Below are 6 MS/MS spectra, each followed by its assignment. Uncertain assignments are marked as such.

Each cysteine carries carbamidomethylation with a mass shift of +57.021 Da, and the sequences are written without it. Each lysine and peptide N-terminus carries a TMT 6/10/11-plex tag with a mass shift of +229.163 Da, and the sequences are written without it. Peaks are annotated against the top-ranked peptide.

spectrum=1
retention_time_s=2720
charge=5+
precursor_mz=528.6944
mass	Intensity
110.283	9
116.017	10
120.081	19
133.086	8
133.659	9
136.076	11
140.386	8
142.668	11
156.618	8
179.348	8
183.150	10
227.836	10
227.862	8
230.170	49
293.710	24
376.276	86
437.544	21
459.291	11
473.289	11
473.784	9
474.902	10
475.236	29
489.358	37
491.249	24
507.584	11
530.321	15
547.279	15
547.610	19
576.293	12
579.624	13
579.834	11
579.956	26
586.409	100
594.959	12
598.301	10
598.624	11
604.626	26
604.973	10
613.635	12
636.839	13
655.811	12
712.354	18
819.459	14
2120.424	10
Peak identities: 376.276 y1, 489.358 y2, 586.409 y3, 293.710 y3²⁺, 491.249 b2, 473.289 b4²⁺, 598.301 b6²⁺, 655.811 b7²⁺, 712.354 b8²⁺, 120.081 imm. F, 230.170 intact tag
First choice: TCPKPDDLPFSTVVPLK with a calcium ion in place of two protons (+37.947 Da); the site is not settled (strong)
Measured neutral mass: 2638.436 Da

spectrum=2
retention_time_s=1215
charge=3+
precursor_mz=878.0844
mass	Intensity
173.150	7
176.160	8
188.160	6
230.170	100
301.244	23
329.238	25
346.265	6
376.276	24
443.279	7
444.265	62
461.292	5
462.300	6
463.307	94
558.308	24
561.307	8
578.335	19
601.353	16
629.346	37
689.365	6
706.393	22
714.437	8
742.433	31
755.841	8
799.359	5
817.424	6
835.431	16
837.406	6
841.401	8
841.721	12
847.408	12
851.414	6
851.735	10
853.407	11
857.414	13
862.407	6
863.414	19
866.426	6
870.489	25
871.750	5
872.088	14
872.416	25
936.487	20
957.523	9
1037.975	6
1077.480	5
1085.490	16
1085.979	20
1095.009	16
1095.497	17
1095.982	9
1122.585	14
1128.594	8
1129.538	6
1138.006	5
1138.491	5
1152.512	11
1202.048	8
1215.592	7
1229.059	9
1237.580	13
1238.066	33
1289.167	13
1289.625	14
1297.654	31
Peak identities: 376.276 y1, 463.307 y2, 578.335 y3, 706.393 y4, 835.431 y5, 936.487 y6, 1122.585 y8, 1037.975 y17²⁺, 1152.512 y19²⁺, 329.238 b1, 444.265 b2, 558.308 b3, 629.346 b4, 742.433 b5, 870.489 b6, 957.523 b7, 1128.594 b9, 561.307 y3-NH3, 689.365 y4-NH3, 817.424 y5-H2O, 301.244 a1, 601.353 a4, 714.437 a5, 872.088 precursor-H2O³⁺, 872.416 precursor-NH3³⁺, 230.170 intact tag
First choice: VDNALQSGNSQESVTEQDSK and a calcium ion in place of two protons (+37.947 Da), position not fixed by the fragments (strong)
Measured neutral mass: 2631.231 Da

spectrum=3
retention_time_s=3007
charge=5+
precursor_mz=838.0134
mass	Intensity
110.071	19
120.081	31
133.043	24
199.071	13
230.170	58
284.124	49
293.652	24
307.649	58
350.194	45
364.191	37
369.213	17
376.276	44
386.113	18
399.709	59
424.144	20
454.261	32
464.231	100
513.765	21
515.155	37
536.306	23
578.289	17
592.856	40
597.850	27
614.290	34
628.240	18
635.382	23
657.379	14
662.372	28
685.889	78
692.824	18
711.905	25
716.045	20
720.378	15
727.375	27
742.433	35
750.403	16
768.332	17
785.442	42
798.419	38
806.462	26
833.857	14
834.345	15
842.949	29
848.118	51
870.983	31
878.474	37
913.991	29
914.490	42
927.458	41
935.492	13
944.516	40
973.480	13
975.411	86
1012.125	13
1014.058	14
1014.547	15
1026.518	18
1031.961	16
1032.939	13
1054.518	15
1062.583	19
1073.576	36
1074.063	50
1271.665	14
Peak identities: 376.276 y1, 536.306 y2, 635.382 y3, 750.403 y4, 597.850 y6²⁺, 662.372 y7²⁺, 711.905 y8²⁺, 785.442 y9²⁺, 842.949 y10²⁺, 878.474 y11²⁺, 913.991 y12²⁺, 1014.058 y14²⁺, 1062.583 y15²⁺, 454.261 b2, 614.290 b3, 307.649 b3²⁺, 727.375 b4, 364.191 b4²⁺, 798.419 b5, 399.709 b5²⁺, 927.458 b6, 464.231 b6²⁺, 1026.518 b7, 513.765 b7²⁺, 578.289 b8²⁺, 692.824 b10²⁺, 768.332 b11²⁺, 833.857 b12²⁺, 975.411 b15²⁺, 1031.961 b16²⁺, 284.124 PAD internal, 369.213 PSLA internal, 110.071 imm. H, 120.081 imm. F, 133.043 imm. C(cam), 230.170 intact tag, 914.490 y12²⁺ M+1
First choice: SHCIAEVENDEMPADLPSLAADFVESKDVCK + a sodium ion in place of a proton (+21.982 Da) (site open) (strong)
Measured neutral mass: 4185.031 Da

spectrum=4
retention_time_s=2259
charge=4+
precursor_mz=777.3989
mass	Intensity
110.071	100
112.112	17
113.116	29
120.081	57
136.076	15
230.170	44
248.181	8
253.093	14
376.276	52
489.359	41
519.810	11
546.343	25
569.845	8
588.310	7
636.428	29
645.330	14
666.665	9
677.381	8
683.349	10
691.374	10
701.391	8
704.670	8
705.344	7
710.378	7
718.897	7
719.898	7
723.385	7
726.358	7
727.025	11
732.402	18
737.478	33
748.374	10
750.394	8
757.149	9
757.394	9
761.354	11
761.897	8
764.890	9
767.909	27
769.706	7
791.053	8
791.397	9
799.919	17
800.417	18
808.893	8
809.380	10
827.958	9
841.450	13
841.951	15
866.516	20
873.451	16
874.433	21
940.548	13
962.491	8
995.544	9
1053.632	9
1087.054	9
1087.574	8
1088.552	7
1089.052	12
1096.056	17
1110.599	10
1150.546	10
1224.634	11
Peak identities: 376.276 y1, 489.359 y2, 636.428 y3, 737.478 y4, 866.516 y5, 1224.634 y8, 519.810 b7²⁺, 799.919 b12²⁺, 873.451 b13²⁺, 666.665 b15³⁺, 704.670 b16³⁺, 791.397 b12-NH3²⁺, 253.093 HD internal, 110.071 imm. H, 120.081 imm. F, 230.170 intact tag, 800.417 b12²⁺ M+1
First choice: LVRPEVDVM[Oxidation]CT[Dehydrated]AFHDNEETFLK (very weak)
Measured neutral mass: 3105.566 Da

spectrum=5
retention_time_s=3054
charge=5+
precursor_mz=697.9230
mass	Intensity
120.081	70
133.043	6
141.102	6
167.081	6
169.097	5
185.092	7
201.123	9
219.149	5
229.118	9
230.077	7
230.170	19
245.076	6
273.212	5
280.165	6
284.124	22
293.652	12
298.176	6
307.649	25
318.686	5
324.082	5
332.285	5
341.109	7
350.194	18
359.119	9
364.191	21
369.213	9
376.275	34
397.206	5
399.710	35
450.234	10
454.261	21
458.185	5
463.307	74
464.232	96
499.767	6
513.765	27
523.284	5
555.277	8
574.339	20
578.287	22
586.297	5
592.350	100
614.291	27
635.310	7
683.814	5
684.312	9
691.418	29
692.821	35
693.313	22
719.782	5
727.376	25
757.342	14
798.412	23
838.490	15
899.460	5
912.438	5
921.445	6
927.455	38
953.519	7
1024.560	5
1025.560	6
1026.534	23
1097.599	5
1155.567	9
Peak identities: nothing assigned
First choice: not identified
Measured neutral mass: 3484.579 Da

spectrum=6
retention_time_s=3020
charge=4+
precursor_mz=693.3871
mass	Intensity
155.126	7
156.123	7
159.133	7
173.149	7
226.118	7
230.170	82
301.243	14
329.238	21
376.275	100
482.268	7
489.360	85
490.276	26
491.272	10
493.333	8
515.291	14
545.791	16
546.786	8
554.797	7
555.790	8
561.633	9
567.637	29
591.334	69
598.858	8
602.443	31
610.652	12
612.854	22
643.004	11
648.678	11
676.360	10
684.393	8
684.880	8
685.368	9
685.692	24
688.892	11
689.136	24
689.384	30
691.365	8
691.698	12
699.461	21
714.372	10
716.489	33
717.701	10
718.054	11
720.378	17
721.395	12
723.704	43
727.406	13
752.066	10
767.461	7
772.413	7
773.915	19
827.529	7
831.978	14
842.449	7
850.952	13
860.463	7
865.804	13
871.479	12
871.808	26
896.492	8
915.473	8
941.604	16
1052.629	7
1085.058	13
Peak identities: 376.275 y1, 489.360 y2, 602.443 y3, 716.489 y4, 941.604 y6, 554.797 y7²⁺, 773.915 y11²⁺, 684.393 y13³⁺, 727.406 y14³⁺, 329.238 b1, 591.334 b3, 720.378 b4, 612.854 b6²⁺, 767.461 b9²⁺, 831.978 b10²⁺, 915.473 b11²⁺, 1085.058 b14²⁺, 699.461 y4-NH3, 545.791 y7-H2O²⁺, 301.243 a1, 688.892 precursor-H2O⁴⁺, 689.136 precursor-NH3⁴⁺, 226.118 PQ internal, 230.170 intact tag, 689.384 precursor-NH3⁴⁺ M+1
First choice: VFDEFKPLVEEPQNLIK plus a calcium ion in place of two protons (+37.947 Da), site not determined (strong)
Measured neutral mass: 2769.519 Da

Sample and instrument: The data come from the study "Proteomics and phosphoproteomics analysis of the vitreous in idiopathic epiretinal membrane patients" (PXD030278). Organism of origin: Homo sapiens. Recorded for this sample: material: vitreous humor. Digestion: trypsin. Instrument: Orbitrap Exploris 480 (fragmentation by HCD).